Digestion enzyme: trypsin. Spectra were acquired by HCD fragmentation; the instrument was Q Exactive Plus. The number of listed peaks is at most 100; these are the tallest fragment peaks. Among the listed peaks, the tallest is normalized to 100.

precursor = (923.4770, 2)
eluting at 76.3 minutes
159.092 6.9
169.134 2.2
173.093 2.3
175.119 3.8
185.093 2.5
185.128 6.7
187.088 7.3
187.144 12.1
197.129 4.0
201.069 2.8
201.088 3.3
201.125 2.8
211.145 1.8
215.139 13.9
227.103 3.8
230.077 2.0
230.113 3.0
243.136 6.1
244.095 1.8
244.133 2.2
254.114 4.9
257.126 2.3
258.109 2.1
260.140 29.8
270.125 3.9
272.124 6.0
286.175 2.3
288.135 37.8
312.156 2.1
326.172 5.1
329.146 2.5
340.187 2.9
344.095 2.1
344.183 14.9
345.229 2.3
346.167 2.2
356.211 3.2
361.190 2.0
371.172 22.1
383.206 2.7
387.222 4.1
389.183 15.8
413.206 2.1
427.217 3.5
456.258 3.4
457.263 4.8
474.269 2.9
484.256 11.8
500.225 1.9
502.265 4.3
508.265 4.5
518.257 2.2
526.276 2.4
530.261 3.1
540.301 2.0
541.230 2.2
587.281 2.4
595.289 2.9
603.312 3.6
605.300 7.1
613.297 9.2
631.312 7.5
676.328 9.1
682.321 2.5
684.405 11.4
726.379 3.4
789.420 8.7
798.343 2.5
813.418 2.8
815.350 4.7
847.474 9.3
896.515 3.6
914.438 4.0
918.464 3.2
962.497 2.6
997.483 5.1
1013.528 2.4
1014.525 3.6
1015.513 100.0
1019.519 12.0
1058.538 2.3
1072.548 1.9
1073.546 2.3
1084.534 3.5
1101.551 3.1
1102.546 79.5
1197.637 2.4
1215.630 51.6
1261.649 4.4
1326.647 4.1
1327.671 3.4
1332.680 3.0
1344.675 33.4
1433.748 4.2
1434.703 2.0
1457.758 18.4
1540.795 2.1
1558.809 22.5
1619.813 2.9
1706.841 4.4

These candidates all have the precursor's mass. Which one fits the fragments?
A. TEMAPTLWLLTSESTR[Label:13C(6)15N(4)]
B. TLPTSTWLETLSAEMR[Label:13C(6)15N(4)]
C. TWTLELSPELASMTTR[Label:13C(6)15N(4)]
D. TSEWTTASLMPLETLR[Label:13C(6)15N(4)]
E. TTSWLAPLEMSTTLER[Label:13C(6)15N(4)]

Option: C; peptide: TWTLELSPELASMTTR[Label:13C(6)15N(4)]. Looking at matched b and y ions, we get 3 for A, 2 for B, 19 for C, 1 for D and 1 for E.

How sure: very likely, 90%
Fragment matches:
  159.092 immonium W
  185.093 internal SP
  185.128 y1+
  187.144 internal TL-CO
  197.129 internal TL-H2O
  201.125 internal LS
  215.139 internal TL
  227.103 internal PE
  243.136 internal LE
  260.140 a2+
  270.125 b2-H2O+
  286.175 y2+
  288.135 b2+
  326.172 internal TLE-H2O
  340.187 internal PEL
  344.183 internal TLE
  361.190 a3+
  371.172 b3-H2O+
  387.222 y3+
  389.183 b3+
  427.217 internal ELSP
  474.269 a4+
  484.256 b4-H2O+
  502.265 b4+
  508.265 y9++
  518.257 y4+
  530.261 internal WTLE
  587.281 y5-H2O+
  603.312 a5+
  605.300 y5+
  613.297 b5-H2O+
  631.312 b5+
  676.328 y6+
  726.379 b6-H2O+
  789.420 y7+
  813.418 b7-H2O+
  918.464 y8+
  1015.513 y9+
  1084.534 y10-H2O+
  1102.546 y10+
  1197.637 y11-H2O+
  1215.630 y11+
  1326.647 y12-H2O+
  1344.675 y12+
  1457.758 y13+
  1540.795 y14-H2O+
  1558.809 y14+